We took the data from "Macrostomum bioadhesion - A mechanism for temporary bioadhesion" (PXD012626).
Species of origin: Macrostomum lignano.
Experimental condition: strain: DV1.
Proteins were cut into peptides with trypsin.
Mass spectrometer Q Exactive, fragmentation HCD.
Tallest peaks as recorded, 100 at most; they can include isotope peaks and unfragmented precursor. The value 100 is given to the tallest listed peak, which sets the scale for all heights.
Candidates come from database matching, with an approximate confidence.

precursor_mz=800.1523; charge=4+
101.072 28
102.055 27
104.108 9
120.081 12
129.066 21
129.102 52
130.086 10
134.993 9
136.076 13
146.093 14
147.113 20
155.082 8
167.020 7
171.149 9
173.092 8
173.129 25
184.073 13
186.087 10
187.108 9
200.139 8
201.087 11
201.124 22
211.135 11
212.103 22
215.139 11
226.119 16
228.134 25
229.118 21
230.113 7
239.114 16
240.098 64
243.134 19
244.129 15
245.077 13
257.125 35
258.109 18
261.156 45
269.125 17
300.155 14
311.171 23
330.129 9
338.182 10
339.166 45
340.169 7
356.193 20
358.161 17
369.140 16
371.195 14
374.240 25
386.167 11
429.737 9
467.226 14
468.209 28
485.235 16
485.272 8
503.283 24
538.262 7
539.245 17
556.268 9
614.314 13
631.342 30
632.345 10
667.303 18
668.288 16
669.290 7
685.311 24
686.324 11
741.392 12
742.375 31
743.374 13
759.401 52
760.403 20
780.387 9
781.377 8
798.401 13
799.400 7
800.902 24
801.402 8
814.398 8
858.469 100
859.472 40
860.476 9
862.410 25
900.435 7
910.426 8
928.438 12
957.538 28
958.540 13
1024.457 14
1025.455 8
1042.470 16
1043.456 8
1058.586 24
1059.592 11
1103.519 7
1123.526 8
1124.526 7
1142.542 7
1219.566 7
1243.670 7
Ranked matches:
- QQVEAELEDVADKLEEQGGATVVQQELNK [99%]
Calculated mass: 3196.5735 Da
Precursor neutral mass: 3196.580 Da
Ions assigned: 101.072 -> a1, 102.055 -> imm. E, 129.066 -> GA internal, 129.102 -> y1-H2O, 130.086 -> y1-NH3, 147.113 -> y1, 155.082 -> AT-H2O internal, 173.092 -> AT internal, 173.129 -> TV-CO internal, 186.087 -> QG internal, 200.139 -> QV-CO internal, 201.087 -> EA internal, 201.124 -> TV internal, 212.103 -> GAT-H2O internal, 215.139 -> EL-CO internal, 228.134 -> QV internal, 229.118 -> VE internal, 230.113 -> GAT internal, 239.114 -> b2-H2O, 240.098 -> b2-NH3, 243.134 -> EL internal, 244.129 -> y2-NH3, 245.077 -> ED internal, 257.125 -> b2, 258.109 -> EQ internal, 261.156 -> y2, 300.155 -> VEA internal, 330.129 -> EAE internal, 338.182 -> b3-H2O, 339.166 -> b3-NH3, 340.169 -> b3-NH3 M+1, 356.193 -> b3, 358.161 -> LED internal, 371.195 -> y6-H2O 2+, 374.240 -> y3, 386.167 -> QQE internal, 429.737 -> y7 2+, 467.226 -> b4-H2O, 468.209 -> b4-NH3, 485.235 -> b4, 485.272 -> y4-H2O, 503.283 -> y4, 538.262 -> b5-H2O, 539.245 -> b5-NH3, 556.268 -> b5, 614.314 -> y5-NH3, 631.342 -> y5, 632.345 -> y5 M+1, 667.303 -> b6-H2O, 668.288 -> b6-NH3, 669.290 -> b6-NH3 M+1, 685.311 -> b6, 741.392 -> y6-H2O, 742.375 -> y6-NH3, 743.374 -> y6-NH3 M+1, 759.401 -> y6, 760.403 -> y6 M+1, 780.387 -> b7-H2O, 781.377 -> b7-NH3, 798.401 -> b7, 799.400 -> b7 M+1, 858.469 -> y7, 859.472 -> y7 M+1, 860.476 -> y7 M+2, 957.538 -> y8, 958.540 -> y8 M+1, 1024.457 -> b9-H2O, 1025.455 -> b9-H2O M+1, 1042.470 -> b9, 1058.586 -> y9, 1059.592 -> y9 M+1, 1123.526 -> b10-H2O, 1124.526 -> b10-H2O M+1, 1243.670 -> y12